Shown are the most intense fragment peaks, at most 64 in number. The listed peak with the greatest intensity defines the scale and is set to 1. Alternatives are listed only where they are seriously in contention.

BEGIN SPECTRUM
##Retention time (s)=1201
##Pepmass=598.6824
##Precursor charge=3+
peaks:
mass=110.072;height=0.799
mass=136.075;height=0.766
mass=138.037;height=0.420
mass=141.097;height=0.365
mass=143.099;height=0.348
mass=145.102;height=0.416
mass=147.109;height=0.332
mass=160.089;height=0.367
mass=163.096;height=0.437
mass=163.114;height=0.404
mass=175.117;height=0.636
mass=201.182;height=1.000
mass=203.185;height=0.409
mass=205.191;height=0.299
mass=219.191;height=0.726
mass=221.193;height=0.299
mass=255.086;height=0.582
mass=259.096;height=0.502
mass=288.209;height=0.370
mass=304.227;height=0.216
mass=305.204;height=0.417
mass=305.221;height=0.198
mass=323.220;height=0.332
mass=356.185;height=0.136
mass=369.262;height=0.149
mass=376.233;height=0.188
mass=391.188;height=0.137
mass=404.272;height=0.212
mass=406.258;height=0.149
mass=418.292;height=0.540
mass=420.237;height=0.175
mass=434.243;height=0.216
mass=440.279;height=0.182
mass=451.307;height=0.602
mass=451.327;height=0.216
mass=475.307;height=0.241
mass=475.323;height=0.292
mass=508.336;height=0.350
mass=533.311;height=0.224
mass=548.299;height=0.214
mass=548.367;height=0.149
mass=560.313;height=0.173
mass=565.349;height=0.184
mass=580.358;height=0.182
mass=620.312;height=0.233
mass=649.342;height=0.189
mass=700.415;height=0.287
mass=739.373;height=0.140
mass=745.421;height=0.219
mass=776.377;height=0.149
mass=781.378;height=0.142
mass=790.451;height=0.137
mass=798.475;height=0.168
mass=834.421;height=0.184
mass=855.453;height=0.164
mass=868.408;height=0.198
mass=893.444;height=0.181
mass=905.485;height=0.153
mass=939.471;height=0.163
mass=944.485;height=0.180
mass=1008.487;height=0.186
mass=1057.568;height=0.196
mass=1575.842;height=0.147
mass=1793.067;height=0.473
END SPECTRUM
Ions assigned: 175.12 (y1), 700.42 (y7), 1057.57 (y10), 944.49 (y9), 369.26 (b1(2+))
Top candidate: (itraq8)-K(itraq8)LEDAVNAAVR
Certainty: 90%
Alternatives: n/a
PTMs: an iTRAQ 8-plex tag on the N-terminus and an iTRAQ 8-plex tag on K1
Matched intensity: 7%
Bond coverage: 4 of 10
Neutral mass: 1793.025 Da
Residues the ladder does not order: E3-D4, A5-V10

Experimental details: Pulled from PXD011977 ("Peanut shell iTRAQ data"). Sampled organism(s): Arachis hypogaea. The digest was prepared with trypsin. What were the spectra measured on? TripleTOF 5600.